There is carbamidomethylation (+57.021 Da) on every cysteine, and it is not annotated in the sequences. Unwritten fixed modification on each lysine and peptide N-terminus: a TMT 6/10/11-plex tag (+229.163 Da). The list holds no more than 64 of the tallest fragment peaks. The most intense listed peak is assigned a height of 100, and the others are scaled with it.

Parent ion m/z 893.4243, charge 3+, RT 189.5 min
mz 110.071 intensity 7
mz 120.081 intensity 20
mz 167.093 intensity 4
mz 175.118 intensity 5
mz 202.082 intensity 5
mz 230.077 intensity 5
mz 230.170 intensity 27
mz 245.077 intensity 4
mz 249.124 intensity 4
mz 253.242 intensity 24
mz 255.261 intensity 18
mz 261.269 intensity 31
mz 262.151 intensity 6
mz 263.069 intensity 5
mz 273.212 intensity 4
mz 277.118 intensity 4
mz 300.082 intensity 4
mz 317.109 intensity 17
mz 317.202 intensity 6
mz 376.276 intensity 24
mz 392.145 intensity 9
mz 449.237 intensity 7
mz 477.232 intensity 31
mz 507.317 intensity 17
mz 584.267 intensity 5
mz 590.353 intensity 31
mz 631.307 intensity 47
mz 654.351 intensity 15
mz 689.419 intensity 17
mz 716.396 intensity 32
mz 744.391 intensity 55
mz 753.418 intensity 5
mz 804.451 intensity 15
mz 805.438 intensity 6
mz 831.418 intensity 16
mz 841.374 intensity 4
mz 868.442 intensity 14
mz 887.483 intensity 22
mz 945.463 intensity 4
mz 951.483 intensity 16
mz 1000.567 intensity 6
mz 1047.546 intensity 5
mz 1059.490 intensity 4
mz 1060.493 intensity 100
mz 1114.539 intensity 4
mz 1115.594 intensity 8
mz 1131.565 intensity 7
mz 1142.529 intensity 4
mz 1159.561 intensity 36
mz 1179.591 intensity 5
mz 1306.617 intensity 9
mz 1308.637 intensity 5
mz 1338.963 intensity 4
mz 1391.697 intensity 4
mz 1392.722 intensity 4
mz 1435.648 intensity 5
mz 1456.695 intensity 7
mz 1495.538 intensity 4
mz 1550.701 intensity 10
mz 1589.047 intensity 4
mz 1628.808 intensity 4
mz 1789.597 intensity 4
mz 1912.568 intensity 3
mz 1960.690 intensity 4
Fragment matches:
y1 +K: 376.276
y2 +M: 507.317
y3 +M(ox): 654.351
y4 +V: 753.418
y5 +D: 868.442
b1 +S: 317.202
b2 +C: 477.232
b4 +PG: 631.307
b5 +I: 744.391
b6 +S: 831.418
b7 +N: 945.463
b8 +D: 1060.493
b9 +V: 1159.561
b10 +F: 1306.617
b12 +ED: 1550.701
y3-CH4SO: 590.353
y4-CH4SO: 689.419
y5-CH4SO: 804.451
y6-CH4SO: 951.483
y8-CH4SO: 1179.591
y9-CH4SO: 1308.637
b9-NH3: 1142.529
a2: 449.237
a5: 716.396
a9: 1131.565
internal-SN: 202.082
internal-ND: 230.077
internal-ED: 245.077
internal-FE-CO: 249.124
internal-M(ox)D: 263.069
internal-FE: 277.118
internal-SND: 317.109
internal-FED: 392.145
internal-PGISND: 584.267
immonium F: 120.081
whole tag: 230.170
Assignment: SCPGISNDVFEDLM(ox)DVM(ox)MK
Certainty: very high, 98%
Alternative assignments: none found
Modifications: oxidation on M14 and oxidation on M17; Monoisotopic mass: 2677.2513 Da; Error: -0.1 ppm; Matched intensity: 75%; Backbone bonds with an ion: 15 of 18; Protein's organism: Mytilus galloprovincialis; Residues whose order the peaks leave open: P3-G4, E11-D12, L13-M14

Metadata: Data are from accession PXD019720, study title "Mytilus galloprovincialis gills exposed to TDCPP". The sample analysed here came from Mytilus galloprovincialis. Enzyme: trypsin. Mass spectrometer: LTQ Orbitrap Elite.